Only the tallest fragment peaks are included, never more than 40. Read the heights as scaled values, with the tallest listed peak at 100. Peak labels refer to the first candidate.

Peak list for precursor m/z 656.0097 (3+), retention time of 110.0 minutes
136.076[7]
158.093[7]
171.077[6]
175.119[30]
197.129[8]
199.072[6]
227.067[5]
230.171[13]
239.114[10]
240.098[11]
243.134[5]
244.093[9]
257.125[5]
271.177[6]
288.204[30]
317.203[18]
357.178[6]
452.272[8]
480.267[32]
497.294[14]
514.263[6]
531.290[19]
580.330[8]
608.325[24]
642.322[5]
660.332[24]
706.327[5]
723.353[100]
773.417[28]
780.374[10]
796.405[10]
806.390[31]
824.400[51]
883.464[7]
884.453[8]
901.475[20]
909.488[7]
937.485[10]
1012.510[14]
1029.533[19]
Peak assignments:
| m/z | ion |
|---|---|
| 136.076 | Y immonium |
| 158.093 | y1-NH3 |
| 175.119 | y1 |
| 230.171 | intact tag |
| 243.134 | internal-LE |
| 244.093 | internal-QD |
| 257.125 | internal-QQ |
| 271.177 | y2-NH3 |
| 288.204 | y2 |
| 317.203 | b1 |
| 357.178 | internal-LEN |
| 452.272 | a2 |
| 480.267 | b2 |
| 514.263 | y4-NH3 |
| 531.290 | y4 |
| 580.330 | a3 |
| 608.325 | b3 |
| 642.322 | y5-H2O |
| 660.332 | y5 |
| 706.327 | b4-NH3 |
| 723.353 | b4 |
| 773.417 | y6 |
| 796.405 | a5 |
| 806.390 | b5-H2O |
| 824.400 | b5 |
| 883.464 | y7-H2O |
| 884.453 | y7-NH3 |
| 901.475 | y7 |
| 909.488 | a6 |
| 937.485 | b6 |
| 1012.510 | y8-NH3 |
| 1029.533 | y8 |
Ranked matches:
- [TMT6plex]-SYQDTIQQLENELR (0.99)
Elemental formula: C81[13C]4H137N22[15N]O30 | Precursor mass error: +3.4 ppm | Intensity explained: 89% | Bonds covered: 12 of 13 | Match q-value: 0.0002 | Source protein: Neurofilament medium polypeptide (Nefm, P08553) | Location: 356-369 | Taxon: Mus musculus | Measured neutral mass: 1965.007 Da | Residues whose order the peaks leave open: N11-E12

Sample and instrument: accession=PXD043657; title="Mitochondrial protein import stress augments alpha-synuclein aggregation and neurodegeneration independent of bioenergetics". Biological source: Mus musculus. Experimental condition: material: spinal cord, Triton X-100 insoluble fraction; extract: 0.5% Triton X-100 insoluble fraction. Cleavage enzyme: trypsin. Analysis was carried out on Orbitrap Fusion Lumos.